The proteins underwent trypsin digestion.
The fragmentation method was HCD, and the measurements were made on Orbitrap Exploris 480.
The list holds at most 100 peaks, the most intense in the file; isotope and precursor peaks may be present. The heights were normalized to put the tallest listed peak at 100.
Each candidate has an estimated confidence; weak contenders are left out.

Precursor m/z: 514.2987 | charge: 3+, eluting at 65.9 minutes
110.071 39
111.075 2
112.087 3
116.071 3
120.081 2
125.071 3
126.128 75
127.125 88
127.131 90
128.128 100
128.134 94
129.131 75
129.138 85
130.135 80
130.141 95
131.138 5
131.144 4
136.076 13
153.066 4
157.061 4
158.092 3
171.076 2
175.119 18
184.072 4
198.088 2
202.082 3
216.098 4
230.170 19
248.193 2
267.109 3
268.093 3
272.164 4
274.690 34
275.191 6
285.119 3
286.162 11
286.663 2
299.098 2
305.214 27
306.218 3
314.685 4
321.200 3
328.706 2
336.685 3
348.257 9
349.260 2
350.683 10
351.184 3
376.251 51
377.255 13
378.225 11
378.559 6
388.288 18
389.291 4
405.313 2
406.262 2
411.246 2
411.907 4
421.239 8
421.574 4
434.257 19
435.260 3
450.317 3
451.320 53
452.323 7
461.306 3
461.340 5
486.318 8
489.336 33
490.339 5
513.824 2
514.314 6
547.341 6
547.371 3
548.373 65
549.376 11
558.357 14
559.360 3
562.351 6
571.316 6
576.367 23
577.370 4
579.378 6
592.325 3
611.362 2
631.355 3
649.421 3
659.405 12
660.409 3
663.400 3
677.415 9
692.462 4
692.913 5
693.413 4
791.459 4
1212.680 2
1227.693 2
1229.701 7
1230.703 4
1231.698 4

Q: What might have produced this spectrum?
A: {"[TMTpro]-ALSTNSDPK[TMTpro]": "confident, 99%"}

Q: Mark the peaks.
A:
126.128	reporter ion
127.125	reporter ion
127.131	reporter ion
128.128	reporter ion
128.134	reporter ion
129.131	reporter ion
129.138	reporter ion
130.135	reporter ion
130.141	reporter ion
131.138	reporter ion
131.144	reporter ion
184.072	internal-NS-H2O
198.088	internal-TN-H2O
202.082	internal-NS
216.098	internal-TN
274.690	y2++
275.191	y2++ isotope
305.214	whole tag
306.218	whole tag isotope
348.257	a1
349.260	a1 isotope
376.251	b1
377.255	b1 isotope
451.320	y1
452.323	y1 isotope
461.340	a2
489.336	b2
490.339	b2 isotope
548.373	y2
549.376	y2 isotope
558.357	b3-H2O
559.360	b3-H2O isotope
576.367	b3
577.370	b3 isotope
649.421	a4
659.405	b4-H2O
660.409	b4-H2O isotope
663.400	y3
677.415	b4
791.459	b5